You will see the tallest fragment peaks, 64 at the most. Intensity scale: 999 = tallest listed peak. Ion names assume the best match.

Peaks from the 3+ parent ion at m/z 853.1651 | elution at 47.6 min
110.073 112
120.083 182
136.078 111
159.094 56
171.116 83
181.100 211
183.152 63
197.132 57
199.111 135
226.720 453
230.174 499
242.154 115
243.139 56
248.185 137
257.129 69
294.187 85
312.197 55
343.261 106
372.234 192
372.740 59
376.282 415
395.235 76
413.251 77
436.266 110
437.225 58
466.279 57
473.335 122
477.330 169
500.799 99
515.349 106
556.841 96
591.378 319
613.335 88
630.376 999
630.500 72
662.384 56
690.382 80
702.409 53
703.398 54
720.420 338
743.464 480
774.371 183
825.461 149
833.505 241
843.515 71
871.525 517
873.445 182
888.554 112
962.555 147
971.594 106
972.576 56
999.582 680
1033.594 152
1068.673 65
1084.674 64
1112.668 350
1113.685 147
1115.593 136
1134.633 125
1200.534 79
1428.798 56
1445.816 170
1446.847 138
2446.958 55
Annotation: y1 at 376.282; y2 at 477.330; y3 at 591.378; y4 at 720.420; y5 at 833.505; y6 at 962.555; y7 at 1033.594; y8 at 1134.633; y11 at 1445.816; b1 at 343.261; b3 at 515.349; b4 at 630.376; b5 at 743.464; b6 at 871.525; b7 at 999.582; b8 at 1112.668; y4-H2O at 702.409; y4-NH3 at 703.398; y11-NH3 at 1428.798; a7 at 971.594; a8 at 1084.674; int. PT-CO at 171.116; int. PT-H2O at 181.100; int. PT at 199.111; int. LQ at 242.154; int. EI at 243.139; int. QQ at 257.129; int. IPT-H2O at 294.187; int. IPT at 312.197; int. PTLT at 413.251; int. PTLTAE at 613.335; whole tag at 230.174; b8 13C at 1113.685
Assignment: (tmt)-LTADLQQIPTLTAEIENTK(tmt), secure
Modified residues: a TMT 6/10/11-plex tag on the N-terminus and a TMT 6/10/11-plex tag on K19; Theoretical neutral mass: 2556.4416 Da; Intensity explained: 68%; Bond coverage: 15 of 18; Residues the ladder does not order: T2-A3, P9-L11

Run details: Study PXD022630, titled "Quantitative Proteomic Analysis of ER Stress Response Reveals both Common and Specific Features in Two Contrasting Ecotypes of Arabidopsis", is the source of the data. The sample analysed here came from Arabidopsis thaliana. Conditions of this sample: material: whole seedlings. The protein sample was treated with trypsin for digestion. Instrument: Q Exactive (fragmentation by HCD).